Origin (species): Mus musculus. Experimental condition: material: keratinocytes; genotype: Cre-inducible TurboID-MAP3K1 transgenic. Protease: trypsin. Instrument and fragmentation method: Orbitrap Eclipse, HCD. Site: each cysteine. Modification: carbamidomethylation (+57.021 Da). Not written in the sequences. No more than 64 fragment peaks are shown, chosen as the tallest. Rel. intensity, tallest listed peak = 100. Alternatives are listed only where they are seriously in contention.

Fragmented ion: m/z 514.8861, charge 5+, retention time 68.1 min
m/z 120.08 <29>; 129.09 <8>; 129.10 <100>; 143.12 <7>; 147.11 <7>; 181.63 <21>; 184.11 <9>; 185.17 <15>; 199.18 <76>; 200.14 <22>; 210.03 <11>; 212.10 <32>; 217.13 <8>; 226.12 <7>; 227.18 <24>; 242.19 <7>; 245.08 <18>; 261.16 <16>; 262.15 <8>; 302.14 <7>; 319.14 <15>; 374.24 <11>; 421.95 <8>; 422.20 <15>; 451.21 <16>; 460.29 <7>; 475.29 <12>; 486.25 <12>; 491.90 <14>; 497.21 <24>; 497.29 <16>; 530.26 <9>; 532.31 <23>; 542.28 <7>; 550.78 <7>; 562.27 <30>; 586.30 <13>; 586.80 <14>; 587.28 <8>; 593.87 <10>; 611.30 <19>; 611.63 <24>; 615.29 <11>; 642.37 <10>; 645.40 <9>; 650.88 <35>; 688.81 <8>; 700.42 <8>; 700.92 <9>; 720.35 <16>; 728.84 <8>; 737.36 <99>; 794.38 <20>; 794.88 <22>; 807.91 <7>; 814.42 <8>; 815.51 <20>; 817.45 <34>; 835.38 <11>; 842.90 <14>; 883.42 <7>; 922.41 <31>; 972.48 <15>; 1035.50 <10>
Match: AKPDSLKGSESAVDELKGILGTLNK - very high
Chemical formula: C111H192N30O39
Monoisotopic mass: 2569.3963 Da
Mass error: -0.8 ppm
Matched intensity: 27%
Backbone bonds with an ion: 12 of 24
From protein: Shootin-1 (Shtn1, Q8K2Q9)
Protein positions: 434-458
Species: Mus musculus
Precursor neutral mass: 2569.394 Da
Residues whose order the peaks leave open: A1-K2, P3-S11, D14-L16, G18-I19
Peak annotations: 129.10 = y1-H2O, 650.88 = y12++, 532.31 = y5, 200.14 = b2, 815.51 = y8, 261.16 = y2, 586.30 = b12++, 475.29 = y4, 374.24 = y3, 642.37 = y12-NH3++, 645.40 = y6, 700.92 = y13++ isotope, 814.42 = b16++, 700.42 = y13++, 542.28 = b11-NH3++, 550.78 = b11++, 147.11 = y1
Another precursor seems to contribute: LIFPNPFGHLSDSFSHSR [z=4] - 227.18 = b2, 262.15 = y2, 486.25 = y4, 720.35 = y6, 835.38 = y7, 922.41 = y8, 1035.50 = y9